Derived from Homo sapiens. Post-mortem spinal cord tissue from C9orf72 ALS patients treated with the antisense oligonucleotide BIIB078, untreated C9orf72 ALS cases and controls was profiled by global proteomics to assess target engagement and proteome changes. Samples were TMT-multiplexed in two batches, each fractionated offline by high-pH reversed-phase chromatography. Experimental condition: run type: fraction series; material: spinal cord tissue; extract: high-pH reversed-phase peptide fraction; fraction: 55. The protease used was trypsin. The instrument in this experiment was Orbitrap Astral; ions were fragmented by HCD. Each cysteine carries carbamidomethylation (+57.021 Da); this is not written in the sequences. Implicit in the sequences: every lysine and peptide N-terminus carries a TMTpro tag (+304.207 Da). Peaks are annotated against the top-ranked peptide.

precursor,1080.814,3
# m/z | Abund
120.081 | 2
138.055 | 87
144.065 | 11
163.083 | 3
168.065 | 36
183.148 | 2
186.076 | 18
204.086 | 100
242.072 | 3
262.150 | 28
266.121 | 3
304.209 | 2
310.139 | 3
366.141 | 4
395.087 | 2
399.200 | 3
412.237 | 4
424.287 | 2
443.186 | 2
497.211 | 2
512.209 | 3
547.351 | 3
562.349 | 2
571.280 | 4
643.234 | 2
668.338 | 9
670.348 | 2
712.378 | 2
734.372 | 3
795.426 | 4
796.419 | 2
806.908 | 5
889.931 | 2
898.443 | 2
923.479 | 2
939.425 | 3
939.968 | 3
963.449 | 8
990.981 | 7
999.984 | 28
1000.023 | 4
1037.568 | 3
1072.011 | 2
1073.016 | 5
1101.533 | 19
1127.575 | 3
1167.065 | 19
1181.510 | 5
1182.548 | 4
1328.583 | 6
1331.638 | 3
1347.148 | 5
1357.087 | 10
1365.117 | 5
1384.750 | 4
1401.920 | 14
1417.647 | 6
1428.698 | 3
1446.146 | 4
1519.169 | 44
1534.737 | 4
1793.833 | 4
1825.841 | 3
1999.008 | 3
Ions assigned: 120.081 (immonium F), 138.055 (HexNAc fragment), 144.065 (HexNAc fragment), 168.065 (HexNAc-2H2O), 186.076 (HexNAc-H2O), 204.086 (HexNAc), 262.150 (y2), 310.139 (internal PPD), 366.141 (HexHexNAc), 399.200 (y7-H2O^2+), 424.287 (a1), 571.280 (y5), 668.338 (y6), 898.443 (Y0^2+), 999.984 (Y1^2+), 1073.016 (Y1+Fuc^2+), 1101.533 (y10), 1182.548 (Y3^2+), 1534.737 (b11), 1999.008 (Y1)
Candidate: FEN[Glycan:HexNAc4Hex3Fuc1]QTGFPPPDSR
Confidence: probable, 90%
Formula: C130[13C]7H211N23[15N]2O64
Theoretical neutral mass: 3239.4200 Da
Intensity explained: 62%
From protein: Versican core protein (VCAN, P13611)
Position in protein: 328-340
Species: Homo sapiens